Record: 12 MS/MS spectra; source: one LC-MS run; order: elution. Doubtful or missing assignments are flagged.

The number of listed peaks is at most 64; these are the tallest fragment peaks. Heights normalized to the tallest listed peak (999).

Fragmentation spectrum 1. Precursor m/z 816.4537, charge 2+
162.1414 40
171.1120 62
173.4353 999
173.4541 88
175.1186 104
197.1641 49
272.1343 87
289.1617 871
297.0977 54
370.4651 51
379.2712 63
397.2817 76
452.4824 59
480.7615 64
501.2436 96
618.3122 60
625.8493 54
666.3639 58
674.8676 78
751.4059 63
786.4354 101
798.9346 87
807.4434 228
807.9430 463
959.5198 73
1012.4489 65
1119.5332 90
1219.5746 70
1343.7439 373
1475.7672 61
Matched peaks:
  175.1186 y1 +R
  289.1617 y2 +N
  501.2436 y4 +PD
  618.3122 y10++
  674.8676 y11++ +I
  171.1120 b1 +[+42.0106]-K
  397.2817 b3 +LI
  1343.7439 b11
  272.1343 y2-NH3
  1119.5332 y9-NH3
  379.2712 b3-H2O
  807.4434 parent-H2O++
  807.9430 parent-NH3++
Leading candidate: [+42.0106]-KLIVHENVRPDNR, 90%
PTMs: acetylation on the N-terminus
Formula: C70H118N24O21
Backbone bonds with an ion: 6 of 12
Measured neutral mass: 1630.893 Da
Order not shown by the fragments: V4-R9, P10-D11

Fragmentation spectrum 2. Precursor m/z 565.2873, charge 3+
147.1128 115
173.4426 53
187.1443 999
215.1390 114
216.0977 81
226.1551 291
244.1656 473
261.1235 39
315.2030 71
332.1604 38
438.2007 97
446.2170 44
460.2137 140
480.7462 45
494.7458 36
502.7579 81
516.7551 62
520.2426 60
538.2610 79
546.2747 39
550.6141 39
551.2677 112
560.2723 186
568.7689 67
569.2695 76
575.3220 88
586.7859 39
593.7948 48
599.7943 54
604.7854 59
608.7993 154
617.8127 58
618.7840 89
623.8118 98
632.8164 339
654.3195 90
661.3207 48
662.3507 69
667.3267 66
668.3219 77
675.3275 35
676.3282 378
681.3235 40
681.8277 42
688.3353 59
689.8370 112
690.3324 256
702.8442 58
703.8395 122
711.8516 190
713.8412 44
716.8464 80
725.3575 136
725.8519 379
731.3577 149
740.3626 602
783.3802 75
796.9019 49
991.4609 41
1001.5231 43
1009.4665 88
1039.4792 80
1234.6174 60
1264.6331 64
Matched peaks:
  147.1128 y1 +K
  244.1656 y2 +P
  315.2030 y3 +A
  575.3220 y5 +PY
  662.3507 y6 +S
  1039.4792 y9 +PE[+37.9469]L
  520.2426 y9++
  1264.6331 y11 +PK
  632.8164 y11++
  740.3626 y13++ +SQ
  796.9019 y14++ +I
  215.1390 b2 +TI
  460.2137 b8++
  516.7551 b9++ +L
  560.2723 b10++ +S
  608.7993 b11++ +P
  690.3324 b12++ +Y
  725.8519 b13++ +A
  226.1551 y2-H2O
  623.8118 y11-H2O++
  688.3353 y12-NH3++
  731.3577 y13-H2O++
  551.2677 b10-H2O++
  599.7943 b11-H2O++
  681.3235 b12-H2O++
  716.8464 b13-H2O++
  187.1443 a2
  216.0977 internal-SQ
  261.1235 internal-PY
  332.1604 internal-PYA
  681.8277 b12-H2O++ isotope
Leading candidate: TISQPKPELSPYAPK, carrying a calcium ion in place of two protons (+37.947 Da) at an undetermined site, 90%
Measured neutral mass: 1692.840 Da

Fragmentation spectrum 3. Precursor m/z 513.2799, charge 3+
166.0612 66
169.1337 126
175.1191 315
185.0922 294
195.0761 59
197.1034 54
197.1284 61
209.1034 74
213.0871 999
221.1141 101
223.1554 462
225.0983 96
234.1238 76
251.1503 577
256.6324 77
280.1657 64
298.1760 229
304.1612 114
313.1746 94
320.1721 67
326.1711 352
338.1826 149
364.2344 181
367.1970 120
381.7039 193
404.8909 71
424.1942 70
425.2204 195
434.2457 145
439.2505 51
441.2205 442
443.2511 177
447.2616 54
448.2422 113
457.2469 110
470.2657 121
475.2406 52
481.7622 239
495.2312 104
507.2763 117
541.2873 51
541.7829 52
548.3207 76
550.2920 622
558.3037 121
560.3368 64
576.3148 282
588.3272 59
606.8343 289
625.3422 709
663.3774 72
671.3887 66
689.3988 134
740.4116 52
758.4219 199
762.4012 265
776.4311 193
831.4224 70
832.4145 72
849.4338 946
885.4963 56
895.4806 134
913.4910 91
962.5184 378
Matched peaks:
  175.1191 y1 +R
  304.1612 y2 +E
  441.2205 y3 +H
  221.1141 y3++
  256.6324 y4++ +A
  625.3422 y5 +I
  313.1746 y5++
  762.4012 y6 +H
  381.7039 y6++
  849.4338 y7 +S
  425.2204 y7++
  962.5184 y8 +I
  481.7622 y8++
  550.2920 y9++ +H
  606.8343 y10++ +L
  404.8909 y10+++
  663.3774 y11++ +L
  213.0871 b2 +[+26.0157]-EG
  326.1711 b3 +L
  576.3148 b5 +LH
  689.3988 b6 +I
  776.4311 b7 +S
  913.4910 b8 +H
  457.2469 b8++
  424.1942 y3-NH3
  495.2312 y4-NH3
  831.4224 y7-H2O
  832.4145 y7-NH3
  541.2873 y9-H2O++
  541.7829 y9-NH3++
  195.0761 b2-H2O
  558.3037 b5-H2O
  671.3887 b6-H2O
  758.4219 b7-H2O
  895.4806 b8-H2O
  448.2422 b8-H2O++
  185.0922 a2
  298.1760 a3
  548.3207 a5
  885.4963 a8
  507.2763 parent-H2O+++
  197.1034 internal-SH-CO
  209.1034 internal-AH
  223.1554 internal-LH-CO
  225.0983 internal-SH
  251.1503 internal-LH
  320.1721 internal-HIS-H2O
  338.1826 internal-HIS
  364.2344 internal-LLH
  475.2406 internal-HISH
Leading candidate: [+26.0157]-EGLLHISHIAHER, 90%
PTMs: an acetaldehyde adduct on the N-terminus
Backbone bonds with an ion: 11 of 12
Measured neutral mass: 1536.818 Da
Order not shown by the fragments: E1-G2

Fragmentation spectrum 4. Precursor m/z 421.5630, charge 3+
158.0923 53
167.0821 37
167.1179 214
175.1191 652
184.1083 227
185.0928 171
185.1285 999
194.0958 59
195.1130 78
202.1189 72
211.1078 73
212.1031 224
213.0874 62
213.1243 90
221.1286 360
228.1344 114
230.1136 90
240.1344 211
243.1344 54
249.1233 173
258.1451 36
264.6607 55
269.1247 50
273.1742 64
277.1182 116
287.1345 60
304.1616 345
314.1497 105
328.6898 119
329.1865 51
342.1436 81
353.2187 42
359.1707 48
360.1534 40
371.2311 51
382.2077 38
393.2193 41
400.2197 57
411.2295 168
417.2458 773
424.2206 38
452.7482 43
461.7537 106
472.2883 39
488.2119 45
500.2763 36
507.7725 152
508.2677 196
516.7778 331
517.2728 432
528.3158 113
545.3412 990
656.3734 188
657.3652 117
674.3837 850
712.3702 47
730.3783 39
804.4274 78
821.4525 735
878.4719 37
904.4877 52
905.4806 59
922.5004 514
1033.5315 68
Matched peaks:
  175.1191 y1 +R
  304.1616 y2 +E
  417.2458 y3 +L
  545.3412 y4 +K
  273.1742 y4++
  674.3837 y5 +E
  821.4525 y6 +F
  411.2295 y6++
  922.5004 y7 +T
  461.7537 y7++
  213.1243 b2 +[+42.0106]-AV
  158.0923 y1-NH3
  287.1345 y2-NH3
  400.2197 y3-NH3
  528.3158 y4-NH3
  264.6607 y4-NH3++
  656.3734 y5-H2O
  328.6898 y5-H2O++
  804.4274 y6-NH3
  904.4877 y7-H2O
  905.4806 y7-NH3
  452.7482 y7-H2O++
  1033.5315 y8-NH3
  516.7778 y8-H2O++
  517.2728 y8-NH3++
  195.1130 b2-H2O
  424.2206 b4-H2O
  185.1285 a2
  202.1189 internal-QT-CO
  212.1031 internal-QT-H2O
  221.1286 internal-TF-CO
  228.1344 internal-VQ
  230.1136 internal-QT
  240.1344 internal-EK-H2O
  243.1344 internal-LE
  249.1233 internal-TF
  258.1451 internal-EK
  277.1182 internal-FE
  353.2187 internal-EKL-H2O
  371.2311 internal-EKL
Leading candidate: [+42.0106]-AVQTFEKLER, 85%
PTMs: acetylation on the N-terminus
Formula: C56H91N15O18
Backbone bonds with an ion: 8 of 9
Measured neutral mass: 1261.667 Da
Order not shown by the fragments: A1-V2

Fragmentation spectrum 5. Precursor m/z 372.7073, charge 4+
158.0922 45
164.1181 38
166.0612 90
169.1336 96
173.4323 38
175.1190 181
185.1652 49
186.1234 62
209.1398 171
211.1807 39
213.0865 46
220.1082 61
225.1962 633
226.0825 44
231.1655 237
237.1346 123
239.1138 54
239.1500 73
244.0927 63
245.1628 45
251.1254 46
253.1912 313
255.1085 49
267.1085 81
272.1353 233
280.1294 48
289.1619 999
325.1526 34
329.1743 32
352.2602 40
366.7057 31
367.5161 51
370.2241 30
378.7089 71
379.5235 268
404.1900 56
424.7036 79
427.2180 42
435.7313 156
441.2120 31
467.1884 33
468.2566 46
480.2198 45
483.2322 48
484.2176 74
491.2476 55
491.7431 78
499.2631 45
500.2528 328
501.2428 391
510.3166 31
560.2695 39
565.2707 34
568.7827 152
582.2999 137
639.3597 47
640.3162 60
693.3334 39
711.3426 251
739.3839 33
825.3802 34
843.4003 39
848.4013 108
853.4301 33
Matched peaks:
  175.1190 y1 +R
  289.1619 y2 +N
  404.1900 y3 +D
  501.2428 y4 +P
  251.1254 y4++
  329.1743 y5++ +R
  378.7089 y6++ +V
  435.7313 y7++ +N
  500.2528 y8++ +E
  568.7827 y9++ +H
  379.5235 y9+++
  253.1912 b2 +[+26.0157]-LI
  352.2602 b3 +V
  245.1628 b4++ +H
  366.7057 b6++ +EN
  158.0922 y1-NH3
  272.1353 y2-NH3
  483.2322 y4-H2O
  484.2176 y4-NH3
  640.3162 y5-NH3
  739.3839 y6-NH3
  853.4301 y7-NH3
  427.2180 y7-NH3++
  491.2476 y8-H2O++
  491.7431 y8-NH3++
  560.2695 y9-NH3++
  225.1962 a2
  209.1398 internal-VH-CO
  213.0865 internal-PD
  226.0825 internal-EN-H2O
  237.1346 internal-VH
  239.1138 internal-HE-CO
  244.0927 internal-EN
  267.1085 internal-HE
  468.2566 internal-VRPD
  480.2198 internal-VHEN
  499.2631 internal-ENVR
Leading candidate: [+26.0157]-LIVHENVRPDNR, 85%
PTMs: an acetaldehyde adduct on the N-terminus
Backbone bonds with an ion: 10 of 11
Measured neutral mass: 1486.800 Da
Order not shown by the fragments: L1-I2

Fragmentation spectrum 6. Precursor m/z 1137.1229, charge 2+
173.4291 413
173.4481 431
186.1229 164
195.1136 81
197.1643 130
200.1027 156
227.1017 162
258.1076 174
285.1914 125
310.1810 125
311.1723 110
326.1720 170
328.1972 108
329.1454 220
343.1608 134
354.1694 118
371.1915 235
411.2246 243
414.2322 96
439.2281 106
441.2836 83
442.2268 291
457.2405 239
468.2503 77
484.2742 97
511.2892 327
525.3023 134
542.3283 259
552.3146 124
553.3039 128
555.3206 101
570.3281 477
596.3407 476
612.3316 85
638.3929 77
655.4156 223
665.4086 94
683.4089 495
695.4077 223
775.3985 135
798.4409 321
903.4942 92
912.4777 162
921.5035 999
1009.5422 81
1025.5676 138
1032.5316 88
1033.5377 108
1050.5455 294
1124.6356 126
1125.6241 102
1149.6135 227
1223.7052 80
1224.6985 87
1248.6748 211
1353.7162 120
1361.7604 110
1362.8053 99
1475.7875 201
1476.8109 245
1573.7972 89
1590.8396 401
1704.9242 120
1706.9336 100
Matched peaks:
  310.1810 y2 +YK
  411.2246 y3 +T
  596.3407 y5 +GK
  695.4077 y6 +V
  921.5035 y8 +PE
  1050.5455 y9 +E
  1149.6135 y10 +V
  1248.6748 y11 +V
  1361.7604 y12 +I
  1590.8396 y14 +N[+0.9840]N
  328.1972 b3 +KAQ
  457.2405 b4 +E
  570.3281 b5 +L
  683.4089 b6 +I
  798.4409 b7 +N[+0.9840]
  912.4777 b8 +N
  1025.5676 b9 +I
  1124.6356 b10 +V
  1223.7052 b11 +V
  903.4942 y8-H2O
  1032.5316 y9-H2O
  1573.7972 y14-NH3
  311.1723 b3-NH3
  439.2281 b4-H2O
  552.3146 b5-H2O
  553.3039 b5-NH3
  542.3283 a5
  655.4156 a6
  186.1229 internal-GK
  200.1027 internal-AQ
  227.1017 internal-EP
  258.1076 internal-QE
  285.1914 internal-VGK
  326.1720 internal-VEP
  329.1454 internal-AQE
  343.1608 internal-IN[+0.9840]N
  371.1915 internal-QEL
  414.2322 internal-EVGK
  442.2268 internal-AQEL
  484.2742 internal-QELI
  511.2892 internal-PEVGK
  612.3316 internal-PEVGKT
  1033.5377 y9-H2O isotope
  1224.6985 b11 isotope
Leading candidate: KAQELIN[+0.9840]NIVVEPEVGKTYK, 80%; or KAQELINN[+0.9840]IVVEPEVGKTYK, 20%
Measured neutral mass: 2272.231 Da

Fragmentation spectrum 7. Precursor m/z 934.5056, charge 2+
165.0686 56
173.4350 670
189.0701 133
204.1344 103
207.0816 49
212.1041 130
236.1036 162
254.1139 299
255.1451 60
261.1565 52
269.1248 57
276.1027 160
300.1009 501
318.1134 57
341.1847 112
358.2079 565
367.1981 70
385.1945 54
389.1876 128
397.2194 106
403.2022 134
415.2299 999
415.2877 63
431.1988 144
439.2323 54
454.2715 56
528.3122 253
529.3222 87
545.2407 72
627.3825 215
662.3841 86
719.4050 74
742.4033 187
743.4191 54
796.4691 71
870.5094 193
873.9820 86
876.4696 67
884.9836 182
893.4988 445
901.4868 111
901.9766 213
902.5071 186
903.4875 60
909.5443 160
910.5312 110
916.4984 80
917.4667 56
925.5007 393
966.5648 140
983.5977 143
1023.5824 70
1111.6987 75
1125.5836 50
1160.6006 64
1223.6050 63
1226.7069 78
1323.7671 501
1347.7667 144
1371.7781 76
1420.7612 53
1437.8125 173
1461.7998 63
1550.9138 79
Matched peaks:
  204.1344 y2 +GK
  261.1565 y3 +G
  358.2079 y4 +P
  415.2299 y5 +G
  528.3122 y6 +I
  627.3825 y7 +V
  742.4033 y8 +D
  870.5094 y9 +K
  983.5977 y10 +I
  1111.6987 y11 +K
  1226.7069 y12 +D
  1323.7671 y13 +P
  662.3841 y13++
  1437.8125 y14 +N
  719.4050 y14++
  1550.9138 y15 +I
  318.1134 b2 +[+42.0106]-M[+15.9949]Q
  431.1988 b3 +I
  545.2407 b4 +N
  341.1847 y4-NH3
  966.5648 y10-NH3
  1420.7612 y14-NH3
  254.1139 b2-CH4SO
  300.1009 b2-H2O
  367.1981 b3-CH4SO
  1223.6050 b10-H2O
  403.2022 a3
  902.5071 parent-CH4SO++
  925.5007 parent-H2O++
  212.1041 internal-NP
  269.1248 internal-GPGG
Leading candidate: [+42.0106]-M[+15.9949]QINPDKIKDVIGPGGK, 85%
PTMs: acetylation on the N-terminus and oxidation on M1
Formula: C81H138N22O26S
Backbone bonds with an ion: 14 of 16
Measured neutral mass: 1866.997 Da
Order not shown by the fragments: M1-Q2, G16-K17

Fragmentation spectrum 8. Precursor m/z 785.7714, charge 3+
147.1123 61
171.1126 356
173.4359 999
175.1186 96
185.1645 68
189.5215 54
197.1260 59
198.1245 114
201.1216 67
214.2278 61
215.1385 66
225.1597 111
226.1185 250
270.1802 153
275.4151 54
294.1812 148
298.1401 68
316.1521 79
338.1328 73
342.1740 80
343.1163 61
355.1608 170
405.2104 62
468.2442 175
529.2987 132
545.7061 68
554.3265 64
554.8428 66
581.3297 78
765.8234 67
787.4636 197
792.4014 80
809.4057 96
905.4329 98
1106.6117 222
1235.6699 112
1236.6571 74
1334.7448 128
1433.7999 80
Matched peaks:
  147.1123 y1 +K
  1106.6117 y10
  1235.6699 y11 +E
  1334.7448 y12 +V
  1433.7999 y13 +V
  226.1185 b2 +[+26.0157]-AQ
  355.1608 b3 +E
  468.2442 b4 +L
  581.3297 b5 +I
  809.4057 b7 +NN
  338.1328 b3-NH3
  198.1245 a2
  342.1740 internal-INN
Leading candidate: [+26.0157]-AQELINNIVVEPEVGKTYKGK, 85%
PTMs: an acetaldehyde adduct on the N-terminus
Backbone bonds with an ion: 10 of 20
Measured neutral mass: 2354.292 Da
Order not shown by the fragments: A1-Q2, P12-G20

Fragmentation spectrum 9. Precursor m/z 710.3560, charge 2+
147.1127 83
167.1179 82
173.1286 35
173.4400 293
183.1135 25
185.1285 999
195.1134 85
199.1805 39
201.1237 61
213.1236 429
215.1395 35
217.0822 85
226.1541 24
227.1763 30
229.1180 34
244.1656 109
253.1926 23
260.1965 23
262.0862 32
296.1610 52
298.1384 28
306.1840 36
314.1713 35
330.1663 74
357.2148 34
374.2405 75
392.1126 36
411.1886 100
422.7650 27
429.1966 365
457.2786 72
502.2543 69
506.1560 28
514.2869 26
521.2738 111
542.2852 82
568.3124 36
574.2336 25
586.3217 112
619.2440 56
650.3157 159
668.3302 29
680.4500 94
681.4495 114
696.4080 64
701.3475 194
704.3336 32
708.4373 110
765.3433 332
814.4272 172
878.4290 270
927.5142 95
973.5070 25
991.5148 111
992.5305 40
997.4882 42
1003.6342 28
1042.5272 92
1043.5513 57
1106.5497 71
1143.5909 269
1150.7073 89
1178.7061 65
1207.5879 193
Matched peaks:
  147.1127 y1 +K
  260.1965 y2 +I
  374.2405 y3 +N
  521.2738 y4 +M[+15.9949]
  650.3157 y5 +E
  765.3433 y6 +D
  878.4290 y7 +L
  991.5148 y8 +L
  1106.5497 y9 +D
  1207.5879 y10 +T
  213.1236 b2 +[+42.0106]-AV
  314.1713 b3 +T
  429.1966 b4 +D
  542.2852 b5 +L
  357.2148 y3-NH3
  457.2786 y4-CH4SO
  586.3217 y5-CH4SO
  814.4272 y7-CH4SO
  927.5142 y8-CH4SO
  973.5070 y8-H2O
  1143.5909 y10-CH4SO
  195.1134 b2-H2O
  296.1610 b3-H2O
  411.1886 b4-H2O
  185.1285 a2
  514.2869 a5
  701.3475 parent-H2O++
  173.1286 internal-VT-CO
  183.1135 internal-VT-H2O
  199.1805 internal-LL-CO
  201.1237 internal-VT
  217.0822 internal-TD
  227.1763 internal-LL
  229.1180 internal-DL
  262.0862 internal-M[+15.9949]N
  330.1663 internal-TDL
  392.1126 internal-DEM[+15.9949]
  506.1560 internal-DEM[+15.9949]N
Leading candidate: [+42.0106]-AVTDLLDEM[+15.9949]NIK, 85%
PTMs: acetylation on the N-terminus and oxidation on M9
Formula: C60H102N14O23S
Backbone bonds with an ion: 10 of 11
Measured neutral mass: 1418.697 Da
Order not shown by the fragments: A1-V2

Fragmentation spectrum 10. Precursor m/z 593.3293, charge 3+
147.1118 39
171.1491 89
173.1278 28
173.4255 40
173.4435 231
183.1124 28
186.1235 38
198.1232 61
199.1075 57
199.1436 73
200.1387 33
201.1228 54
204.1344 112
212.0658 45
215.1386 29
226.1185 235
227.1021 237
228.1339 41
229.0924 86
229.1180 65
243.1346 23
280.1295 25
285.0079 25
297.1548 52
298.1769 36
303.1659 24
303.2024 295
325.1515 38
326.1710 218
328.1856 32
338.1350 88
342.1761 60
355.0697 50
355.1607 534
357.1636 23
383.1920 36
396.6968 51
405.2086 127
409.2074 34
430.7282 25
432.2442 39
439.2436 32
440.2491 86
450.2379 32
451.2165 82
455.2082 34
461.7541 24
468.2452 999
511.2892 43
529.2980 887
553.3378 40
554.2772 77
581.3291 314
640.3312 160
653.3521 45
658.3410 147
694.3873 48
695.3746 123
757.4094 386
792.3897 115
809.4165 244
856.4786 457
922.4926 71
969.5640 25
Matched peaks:
  147.1118 y1 +K
  204.1344 y2 +G
  303.2024 y3 +V
  432.2442 y4 +E
  529.2980 y5 +P
  658.3410 y6 +E
  757.4094 y7 +V
  856.4786 y8 +V
  969.5640 y9 +I
  226.1185 b2 +[+26.0157]-AQ
  355.1607 b3 +E
  468.2452 b4 +L
  581.3291 b5 +I
  695.3746 b6 +N
  809.4165 b7 +N
  922.4926 b8 +I
  186.1235 y2-H2O
  511.2892 y5-H2O
  640.3312 y6-H2O
  338.1350 b3-NH3
  450.2379 b4-H2O
  451.2165 b4-NH3
  792.3897 b7-NH3
  198.1232 a2
  440.2491 a4
  553.3378 a5
  171.1491 internal-VV-CO
  199.1075 internal-EP-CO
  199.1436 internal-VV
  200.1387 internal-IN-CO
  201.1228 internal-VE-CO
  215.1386 internal-EL-CO
  227.1021 internal-EP
  228.1339 internal-IN
  229.0924 internal-NN
  229.1180 internal-VE
  243.1346 internal-EL
  326.1710 internal-VEP
  328.1856 internal-VVE
  342.1761 internal-INN
  383.1920 internal-PEVG
Leading candidate: [+26.0157]-AQELINNIVVEPEVGK, 90%
PTMs: an acetaldehyde adduct on the N-terminus
Backbone bonds with an ion: 14 of 15
Measured neutral mass: 1776.966 Da
Order not shown by the fragments: A1-Q2

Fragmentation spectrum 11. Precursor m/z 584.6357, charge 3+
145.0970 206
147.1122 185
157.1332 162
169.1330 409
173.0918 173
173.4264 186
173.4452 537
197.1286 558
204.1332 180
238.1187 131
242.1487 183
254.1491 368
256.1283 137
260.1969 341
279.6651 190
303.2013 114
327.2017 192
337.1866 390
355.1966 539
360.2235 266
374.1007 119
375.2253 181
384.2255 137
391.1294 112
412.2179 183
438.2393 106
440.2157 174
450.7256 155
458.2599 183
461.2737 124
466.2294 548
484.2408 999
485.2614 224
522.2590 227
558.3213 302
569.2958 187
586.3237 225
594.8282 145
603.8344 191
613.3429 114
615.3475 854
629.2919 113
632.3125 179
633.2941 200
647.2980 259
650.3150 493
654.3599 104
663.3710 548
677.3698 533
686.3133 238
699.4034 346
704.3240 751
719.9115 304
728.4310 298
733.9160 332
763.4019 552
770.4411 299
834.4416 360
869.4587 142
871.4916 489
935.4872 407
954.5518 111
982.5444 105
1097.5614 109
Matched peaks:
  147.1122 y1 +K
  260.1969 y2 +I
  375.2253 y3 +D
  522.2590 y4 +M[+15.9949]
  650.3150 y5 +Q
  763.4019 y6 +I
  834.4416 y7 +A
  935.4872 y8 +T
  197.1286 b2 +[+26.0157]-VA
  254.1491 b3 +G
  355.1966 b4 +T
  484.2408 b5 +E
  647.2980 b6 +Y
  704.3240 b7 +G
  458.2599 y4-CH4SO
  586.3237 y5-CH4SO
  632.3125 y5-H2O
  633.2941 y5-NH3
  699.4034 y6-CH4SO
  770.4411 y7-CH4SO
  871.4916 y8-CH4SO
  337.1866 b4-H2O
  466.2294 b5-H2O
  629.2919 b6-H2O
  686.3133 b7-H2O
  169.1330 a2
  327.2017 a4
  145.0970 internal-TA-CO
  173.0918 internal-TA
  242.1487 internal-IQ
  391.1294 internal-QM[+15.9949]D
Leading candidate: [+26.0157]-VAGTEYGITAIQM[+15.9949]DIK, 90%
PTMs: an acetaldehyde adduct on the N-terminus and oxidation on M13
Backbone bonds with an ion: 14 of 15
Measured neutral mass: 1750.885 Da
Order not shown by the fragments: V1-A2

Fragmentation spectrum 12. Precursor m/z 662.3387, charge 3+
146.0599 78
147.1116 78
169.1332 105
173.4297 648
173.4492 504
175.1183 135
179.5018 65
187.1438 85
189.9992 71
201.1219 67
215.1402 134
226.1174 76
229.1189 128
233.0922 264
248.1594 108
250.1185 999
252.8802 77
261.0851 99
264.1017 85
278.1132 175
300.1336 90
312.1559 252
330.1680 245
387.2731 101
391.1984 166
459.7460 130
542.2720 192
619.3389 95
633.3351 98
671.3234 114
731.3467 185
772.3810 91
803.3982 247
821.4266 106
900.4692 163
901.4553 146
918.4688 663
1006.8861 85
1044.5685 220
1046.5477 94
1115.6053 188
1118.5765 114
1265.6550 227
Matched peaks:
  147.1116 y1 +K
  248.1594 y2 +T
  619.3389 y5 +NKE
  821.4266 y6 +W[+15.9949]
  918.4688 y7 +P
  459.7460 y7++
  1118.5765 y9 +SL
  1265.6550 y10 +F
  633.3351 y10++
  278.1132 b2 +NY
  391.1984 b3 +L
  803.3982 y6-H2O
  900.4692 y7-H2O
  901.4553 y7-NH3
  261.0851 b2-NH3
  250.1185 a2
  187.1438 internal-TI-CO
  201.1219 internal-SL
  215.1402 internal-TI
  229.1189 internal-LD
  300.1336 internal-PW[+15.9949]
  312.1559 internal-LDT-H2O
  330.1680 internal-LDT
  542.2720 internal-PW[+15.9949]NK
Leading candidate: NYLDTIFSLPW[+15.9949]NKETK, 70%
Measured neutral mass: 1983.994 Da

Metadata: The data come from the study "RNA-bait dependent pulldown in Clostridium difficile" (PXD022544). The sample originates from Clostridioides difficile 630. Bait RNAs coupled to adaptor-biotin streptavidin Dynabeads M-270; lysate applied, washed, eluted with LDS sample buffer; LC-MS/MS on Orbitrap Fusion. Experimental condition: strain: 630; material: cell lysate; extract: RNA-bait pull-down eluate (streptavidin beads). Protein digestion was performed with trypsin. Acquisition: HCD on Orbitrap Fusion.